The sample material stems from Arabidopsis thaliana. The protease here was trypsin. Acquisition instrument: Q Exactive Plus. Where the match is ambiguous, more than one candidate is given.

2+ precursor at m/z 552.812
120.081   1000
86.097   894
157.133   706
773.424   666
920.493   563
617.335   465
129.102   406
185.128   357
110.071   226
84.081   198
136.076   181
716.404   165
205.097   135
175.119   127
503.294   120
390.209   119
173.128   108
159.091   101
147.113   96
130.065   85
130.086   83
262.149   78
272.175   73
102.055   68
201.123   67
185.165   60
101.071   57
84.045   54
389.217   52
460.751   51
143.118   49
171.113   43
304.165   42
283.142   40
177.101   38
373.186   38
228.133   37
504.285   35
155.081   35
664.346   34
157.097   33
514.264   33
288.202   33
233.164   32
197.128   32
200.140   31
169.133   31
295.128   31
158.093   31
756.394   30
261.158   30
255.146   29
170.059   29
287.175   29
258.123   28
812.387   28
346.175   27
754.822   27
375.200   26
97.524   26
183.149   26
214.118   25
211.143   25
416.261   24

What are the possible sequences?
ALFGVNLQSR - 99%

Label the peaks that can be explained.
[(175.119, "y1"), (262.149, "y2"), (390.209, "y3"), (503.294, "y4"), (617.335, "y5"), (716.404, "y6"), (773.424, "y7"), (920.493, "y8"), (460.751, "y8^2"), (185.128, "b2"), (389.217, "b4"), (158.093, "y1-NH3"), (373.186, "y3-NH3"), (756.394, "y7-NH3"), (157.133, "a2"), (129.102, "GV-CO internal"), (157.097, "GV internal"), (177.101, "FG-CO internal"), (200.140, "NL-CO internal"), (205.097, "FG internal"), (214.118, "VN internal"), (228.133, "NL internal"), (233.164, "LF-CO internal"), (261.158, "LF internal"), (304.165, "FGV internal"), (84.045, "immonium Q-NH3"), (86.097, "immonium L/I"), (101.071, "immonium Q"), (120.081, "immonium F")]

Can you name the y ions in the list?
y1, y2, y3, y4, y5, y6, y7 and y8.

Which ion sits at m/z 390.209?
The ion y3 gives the peak at m/z 390.209; it corresponds to the last 3 residues (QSR), charge 1+.

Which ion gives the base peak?
m/z 120.081 is due to immonium F, that is, the immonium ion of phenylalanine.